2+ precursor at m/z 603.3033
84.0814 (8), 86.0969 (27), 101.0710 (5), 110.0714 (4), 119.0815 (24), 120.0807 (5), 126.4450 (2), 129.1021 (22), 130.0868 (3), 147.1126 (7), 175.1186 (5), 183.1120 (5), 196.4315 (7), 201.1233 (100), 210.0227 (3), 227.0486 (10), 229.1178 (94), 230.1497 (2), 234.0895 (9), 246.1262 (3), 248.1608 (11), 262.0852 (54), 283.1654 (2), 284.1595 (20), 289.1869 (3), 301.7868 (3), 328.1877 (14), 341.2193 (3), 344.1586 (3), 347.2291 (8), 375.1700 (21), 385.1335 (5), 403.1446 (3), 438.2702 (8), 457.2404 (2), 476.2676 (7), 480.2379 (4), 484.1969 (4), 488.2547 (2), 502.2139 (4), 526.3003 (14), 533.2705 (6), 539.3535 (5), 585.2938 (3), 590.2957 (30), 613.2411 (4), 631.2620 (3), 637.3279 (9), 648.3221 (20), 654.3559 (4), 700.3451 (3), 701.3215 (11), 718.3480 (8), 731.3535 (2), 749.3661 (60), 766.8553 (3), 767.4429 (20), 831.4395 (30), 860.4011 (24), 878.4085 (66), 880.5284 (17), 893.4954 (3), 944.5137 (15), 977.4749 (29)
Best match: DLVETGDEVTK [very likely, 85%]
Error: +8.1 ppm
Measured neutral mass: 1204.592 Da
Stretches of unproven order: D1-L2, G6-D7
Explained peaks:
84.0814 8 K-NH3 immonium
86.0969 27 L/I immonium
101.0710 5 unassigned
110.0714 4 unassigned
119.0815 24 unassigned
120.0807 5 unassigned
126.4450 2 unassigned
129.1021 22 y1-H2O
130.0868 3 y1-NH3
147.1126 7 y1
175.1186 5 unassigned
183.1120 5 unassigned
196.4315 7 unassigned
201.1233 100 a2
210.0227 3 unassigned
227.0486 10 unassigned
229.1178 94 b2
230.1497 2 y2-H2O
234.0895 9 unassigned
246.1262 3 unassigned
248.1608 11 y2
262.0852 54 unassigned
283.1654 2 unassigned
284.1595 20 unassigned
289.1869 3 unassigned
301.7868 3 unassigned
328.1877 14 b3
341.2193 3 unassigned
344.1586 3 unassigned
347.2291 8 y3
375.1700 21 unassigned
385.1335 5 unassigned
403.1446 3 internal ETGD
438.2702 8 unassigned
457.2404 2 unassigned
476.2676 7 y4
480.2379 4 y9-H2O²⁺
484.1969 4 unassigned
488.2547 2 unassigned
502.2139 4 unassigned
526.3003 14 unassigned
533.2705 6 unassigned
539.3535 5 unassigned
585.2938 3 unassigned
590.2957 30 unassigned
613.2411 4 unassigned
631.2620 3 unassigned
637.3279 9 unassigned
648.3221 20 y6
654.3559 4 unassigned
700.3451 3 unassigned
701.3215 11 unassigned
718.3480 8 unassigned
731.3535 2 y7-H2O
749.3661 60 y7
766.8553 3 unassigned
767.4429 20 unassigned
831.4395 30 unassigned
860.4011 24 y8-H2O
878.4085 66 y8
880.5284 17 unassigned
893.4954 3 unassigned
944.5137 15 unassigned
977.4749 29 y9

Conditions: The sample is from Sordaria macrospora. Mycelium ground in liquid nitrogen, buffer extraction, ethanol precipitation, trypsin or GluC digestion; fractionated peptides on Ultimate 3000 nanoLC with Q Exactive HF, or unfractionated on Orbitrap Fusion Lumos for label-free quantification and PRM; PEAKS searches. Conditions of this sample: strain: R19027 (wild type); genotype: wild type; genome: PRJNA391581; material: mycelium; time: 7 days; medium: BMM liquid medium; method: trypsin digestion, pH 8. The protein sample was treated with trypsin for digestion.